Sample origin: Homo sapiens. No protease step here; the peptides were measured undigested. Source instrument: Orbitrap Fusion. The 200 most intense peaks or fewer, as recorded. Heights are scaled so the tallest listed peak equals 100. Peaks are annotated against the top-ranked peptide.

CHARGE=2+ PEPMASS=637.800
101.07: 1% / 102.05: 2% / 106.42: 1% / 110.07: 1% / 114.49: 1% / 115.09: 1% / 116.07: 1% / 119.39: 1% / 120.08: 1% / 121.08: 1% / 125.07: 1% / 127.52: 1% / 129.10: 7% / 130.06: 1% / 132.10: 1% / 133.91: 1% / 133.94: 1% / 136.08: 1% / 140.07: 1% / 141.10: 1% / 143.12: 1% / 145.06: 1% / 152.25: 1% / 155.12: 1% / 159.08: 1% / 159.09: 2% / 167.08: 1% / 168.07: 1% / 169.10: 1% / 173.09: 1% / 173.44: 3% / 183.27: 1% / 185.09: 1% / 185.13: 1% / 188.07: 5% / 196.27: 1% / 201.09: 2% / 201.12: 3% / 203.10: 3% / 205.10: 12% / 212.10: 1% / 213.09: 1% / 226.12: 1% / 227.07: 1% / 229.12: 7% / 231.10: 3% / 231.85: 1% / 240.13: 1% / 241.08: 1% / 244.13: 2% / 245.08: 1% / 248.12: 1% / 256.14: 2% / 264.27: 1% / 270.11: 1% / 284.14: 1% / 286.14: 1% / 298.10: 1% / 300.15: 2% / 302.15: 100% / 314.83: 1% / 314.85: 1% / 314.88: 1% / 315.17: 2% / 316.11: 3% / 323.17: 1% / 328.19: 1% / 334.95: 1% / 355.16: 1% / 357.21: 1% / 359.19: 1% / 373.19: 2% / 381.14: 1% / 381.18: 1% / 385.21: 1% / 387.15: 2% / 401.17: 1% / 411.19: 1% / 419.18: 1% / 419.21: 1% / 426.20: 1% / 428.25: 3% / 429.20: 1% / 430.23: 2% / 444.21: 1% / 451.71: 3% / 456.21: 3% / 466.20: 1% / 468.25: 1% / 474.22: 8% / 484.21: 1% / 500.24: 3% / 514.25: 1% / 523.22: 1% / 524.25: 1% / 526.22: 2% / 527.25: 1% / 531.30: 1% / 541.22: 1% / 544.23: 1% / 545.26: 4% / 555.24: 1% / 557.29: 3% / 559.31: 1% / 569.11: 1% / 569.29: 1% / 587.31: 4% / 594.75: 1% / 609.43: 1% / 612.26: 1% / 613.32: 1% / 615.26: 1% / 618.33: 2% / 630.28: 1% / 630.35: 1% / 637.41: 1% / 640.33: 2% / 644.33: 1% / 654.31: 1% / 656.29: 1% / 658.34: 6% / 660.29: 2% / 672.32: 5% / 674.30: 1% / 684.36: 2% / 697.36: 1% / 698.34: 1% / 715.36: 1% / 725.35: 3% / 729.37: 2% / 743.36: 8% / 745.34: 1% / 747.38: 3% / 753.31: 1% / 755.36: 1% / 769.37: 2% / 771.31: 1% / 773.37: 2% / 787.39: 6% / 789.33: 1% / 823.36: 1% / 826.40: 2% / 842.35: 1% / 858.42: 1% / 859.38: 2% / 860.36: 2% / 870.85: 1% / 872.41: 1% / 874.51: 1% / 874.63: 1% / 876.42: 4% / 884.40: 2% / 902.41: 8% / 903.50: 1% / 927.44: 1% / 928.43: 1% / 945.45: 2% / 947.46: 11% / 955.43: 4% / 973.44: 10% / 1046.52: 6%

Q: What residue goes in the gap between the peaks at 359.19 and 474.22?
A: Gap: 115.03 | Match: aspartate (D) | Residue mass: 115.03

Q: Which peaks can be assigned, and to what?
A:
y1 205.10
y2 302.15
y3 373.19
b2 231.10
b3 359.19
b4 474.22
b5 587.31
b6 658.34
b7 787.39
b8 902.41
b8^2+ 451.71
b9 973.44
y2-18 284.14
b2-18 213.09
b4-18 456.21
b5-18 569.29
b6-18 640.33
b7-18 769.37
b8-18 884.40
b9-18 955.43
a2 203.10
a5 559.31
a6 630.35
a9 945.45
int(AP-28) 141.10
int(AP) 169.10
int(AE-28) 173.09
int(LA) 185.13
int(AE) 201.09
int(ED-18) 227.07
int(KD) 244.13
int(ED) 245.08
int(AED-18) 298.10
int(DLA) 300.15
int(AED) 316.11
int(KDL) 357.21
int(AEDA) 387.15
int(KDLA) 428.25
int(DLAE) 429.20
imm E 102.05
imm W 159.09

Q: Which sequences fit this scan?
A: TEKDLAEDAPW 0.99
Likely co-fragmented peptide: VEVAEESGRLW (2+), giving b2 229.12, b3 328.19, y4 531.30, y5 618.33, y6 747.38, y7 876.42, y8 947.46, y9 1046.52